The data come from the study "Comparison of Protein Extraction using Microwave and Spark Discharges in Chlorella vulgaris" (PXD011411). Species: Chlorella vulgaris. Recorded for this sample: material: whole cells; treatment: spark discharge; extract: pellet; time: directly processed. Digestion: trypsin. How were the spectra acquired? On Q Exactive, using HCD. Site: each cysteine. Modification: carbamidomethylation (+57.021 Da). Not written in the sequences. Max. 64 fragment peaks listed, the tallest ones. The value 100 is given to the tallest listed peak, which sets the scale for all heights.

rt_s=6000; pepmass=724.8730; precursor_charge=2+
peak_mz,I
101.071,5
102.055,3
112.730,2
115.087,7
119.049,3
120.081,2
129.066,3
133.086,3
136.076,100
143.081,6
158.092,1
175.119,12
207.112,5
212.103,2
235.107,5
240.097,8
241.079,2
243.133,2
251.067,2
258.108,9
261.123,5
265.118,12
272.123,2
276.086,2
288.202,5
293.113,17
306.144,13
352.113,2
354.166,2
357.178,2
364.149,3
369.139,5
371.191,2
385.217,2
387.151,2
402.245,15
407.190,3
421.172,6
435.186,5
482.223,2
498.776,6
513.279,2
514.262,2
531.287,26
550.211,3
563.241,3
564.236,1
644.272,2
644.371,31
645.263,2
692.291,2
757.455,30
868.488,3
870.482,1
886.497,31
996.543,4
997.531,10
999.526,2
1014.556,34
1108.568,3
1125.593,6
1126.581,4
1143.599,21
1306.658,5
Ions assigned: 175.119 y1, 288.202 y2, 402.245 y3, 531.287 y4, 644.371 y5, 757.455 y6, 886.497 y7, 1014.556 y8, 1143.599 y9, 1306.658 y10, 143.081 b2, 306.144 b3, 435.186 b4, 563.241 b5, 692.291 b6, 158.092 y1-NH3, 385.217 y3-NH3, 513.279 y4-H2O, 514.262 y4-NH3, 868.488 y7-H2O, 996.543 y8-H2O, 997.531 y8-NH3, 498.776 y8-H2O²⁺, 1125.593 y9-H2O, 1126.581 y9-NH3, 115.087 a2, 407.190 a4, 207.112 internal-AY-CO, 235.107 internal-AY, 240.097 internal-EQ-H2O, 243.133 internal-EL, 258.108 internal-EQ, 265.118 internal-YE-CO, 293.113 internal-YE, 357.178 internal-LEN, 364.149 internal-AYE, 369.139 internal-EQE-H2O, 371.191 internal-QEL, 387.151 internal-EQE, 421.172 internal-YEQ, 550.211 internal-YEQE, 101.071 imm. Q, 102.055 imm. E, 136.076 imm. Y
Peptide candidates:
1) AAYEQELLENLR | 99%
Modified residues: none
Molecular formula: C63H101N17O22
Calculated mass: 1447.7307 Da
Mass error: +0.5 ppm
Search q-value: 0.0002
Protein: Uncharacterized protein (D9Q98_010223, A0A9D4TJV9)
Species: Chlorella vulgaris
Measured neutral mass: 1447.731 Da
Residues whose order the peaks leave open: none